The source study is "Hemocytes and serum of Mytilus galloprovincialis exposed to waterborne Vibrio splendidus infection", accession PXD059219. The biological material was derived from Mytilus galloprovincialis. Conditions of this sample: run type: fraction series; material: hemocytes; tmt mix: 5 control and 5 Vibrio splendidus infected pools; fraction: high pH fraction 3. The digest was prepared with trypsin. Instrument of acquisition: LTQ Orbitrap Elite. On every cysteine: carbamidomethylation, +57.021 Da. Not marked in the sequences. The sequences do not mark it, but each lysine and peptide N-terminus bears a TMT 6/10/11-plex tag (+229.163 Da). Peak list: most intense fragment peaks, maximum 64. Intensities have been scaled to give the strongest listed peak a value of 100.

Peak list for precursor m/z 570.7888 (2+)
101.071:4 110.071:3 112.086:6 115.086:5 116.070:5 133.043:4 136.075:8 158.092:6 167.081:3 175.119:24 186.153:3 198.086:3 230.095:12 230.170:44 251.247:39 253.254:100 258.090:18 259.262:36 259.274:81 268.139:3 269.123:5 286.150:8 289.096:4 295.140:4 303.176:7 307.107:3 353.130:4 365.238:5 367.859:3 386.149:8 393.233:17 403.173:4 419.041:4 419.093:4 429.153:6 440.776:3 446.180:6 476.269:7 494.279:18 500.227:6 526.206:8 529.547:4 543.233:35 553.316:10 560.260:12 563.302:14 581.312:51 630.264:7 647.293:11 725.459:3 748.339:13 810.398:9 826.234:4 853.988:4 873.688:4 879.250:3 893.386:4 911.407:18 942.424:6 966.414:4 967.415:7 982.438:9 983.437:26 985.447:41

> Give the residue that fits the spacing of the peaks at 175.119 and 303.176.
The peaks are 128.057 apart, matching glutamine (Q) with residue mass 128.059.

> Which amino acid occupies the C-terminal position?
Arginine, written R.

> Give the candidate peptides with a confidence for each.
1) YTSPCQR | 98%

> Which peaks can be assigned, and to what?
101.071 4 immonium Q
110.071 3 unknown
112.086 6 immonium R-NH3
115.086 5 unknown
116.070 5 unknown
133.043 4 immonium C(cam)
136.075 8 immonium Y
158.092 6 y1-NH3
167.081 3 unknown
175.119 24 y1
186.153 3 unknown
198.086 3 unknown
230.095 12 unknown
230.170 44 whole tag
251.247 39 unknown
253.254 100 unknown
258.090 18 unknown
259.262 36 unknown
259.274 81 unknown
268.139 3 unknown
269.123 5 unknown
286.150 8 y2-NH3
289.096 4 unknown
295.140 4 unknown
303.176 7 y2
307.107 3 unknown
353.130 4 unknown
365.238 5 a1
367.859 3 unknown
386.149 8 int. PCQ
393.233 17 b1
403.173 4 unknown
419.041 4 unknown
419.093 4 unknown
429.153 6 unknown
440.776 3 unknown
446.180 6 y3-NH3
476.269 7 b2-H2O
494.279 18 b2
500.227 6 unknown
526.206 8 unknown
529.547 4 unknown
543.233 35 y4-NH3
553.316 10 a3
560.260 12 y4
563.302 14 b3-H2O
581.312 51 b3
630.264 7 y5-NH3
647.293 11 y5
725.459 3 unknown
748.339 13 y6
810.398 9 unknown
826.234 4 unknown
853.988 4 unknown
873.688 4 unknown
879.250 3 unknown
893.386 4 unknown
911.407 18 unknown
942.424 6 unknown
966.414 4 unknown
967.415 7 unknown
982.438 9 unknown
983.437 26 unknown
985.447 41 unknown

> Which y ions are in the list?
y1, y2, y4, y5 and y6.

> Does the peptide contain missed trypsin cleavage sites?
None.

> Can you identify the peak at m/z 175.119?
It is y1 at m/z 175.119: the last residue (R), charge 1+.

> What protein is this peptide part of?
Apextrin-like protein (apelB, G0YL86), residues 164 to 170.